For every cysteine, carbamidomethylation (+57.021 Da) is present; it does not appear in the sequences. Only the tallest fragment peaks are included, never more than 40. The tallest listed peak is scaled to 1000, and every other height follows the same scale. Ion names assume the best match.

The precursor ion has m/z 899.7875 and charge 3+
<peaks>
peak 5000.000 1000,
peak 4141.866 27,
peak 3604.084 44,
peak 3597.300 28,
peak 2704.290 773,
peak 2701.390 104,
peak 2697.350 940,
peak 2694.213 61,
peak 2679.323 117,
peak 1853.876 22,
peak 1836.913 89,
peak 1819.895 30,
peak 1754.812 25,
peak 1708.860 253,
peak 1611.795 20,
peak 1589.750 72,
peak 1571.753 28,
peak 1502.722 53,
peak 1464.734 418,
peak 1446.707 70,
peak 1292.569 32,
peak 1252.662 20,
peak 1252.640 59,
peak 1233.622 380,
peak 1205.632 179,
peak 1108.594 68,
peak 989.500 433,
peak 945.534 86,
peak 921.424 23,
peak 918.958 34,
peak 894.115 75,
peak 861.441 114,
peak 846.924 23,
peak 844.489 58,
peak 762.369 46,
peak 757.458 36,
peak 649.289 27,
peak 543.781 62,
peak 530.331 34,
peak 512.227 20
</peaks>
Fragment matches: 530.331 (y4) | 757.458 (y6 +NI) | 844.489 (y7 +S) | 945.534 (y8 +T) | 1108.594 (y9 +Y) | 1252.662 (y11 +GS) | 1464.734 (y13 +PD) | 1611.795 (y14 +F) | 1708.860 (y15 +P) | 1836.913 (y16 +Q) | 918.958 (y16++) | 512.227 (b4) | 649.289 (b5 +H) | 762.369 (b6 +L) | 861.441 (b7 +V) | 989.500 (b8 +Q) | 543.781 (b9++ +P) | 1233.622 (b10 +F) | 1502.722 (b13 +PDG) | 1589.750 (b14 +S) | 1853.876 (b16 +YT) | 1446.707 (y13-H2O) | 1819.895 (y16-NH3) | 1571.753 (b14-H2O) | 1205.632 (a10) | 894.115 (prec-NH3+++) | 2697.350 (prec)
Proposed sequence: TCIHHLVQPFPDGSYTSNIELLR (99%)
Error: +1.0 ppm | Explained intensity: 61% | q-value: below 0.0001

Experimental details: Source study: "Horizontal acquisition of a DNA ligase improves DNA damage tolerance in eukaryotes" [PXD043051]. Derived from Adineta vaga. Sample details: material: whole animal soluble protein extract. The protein sample was treated with trypsin for digestion. Measurements were performed with timsTOF Pro as the instrument.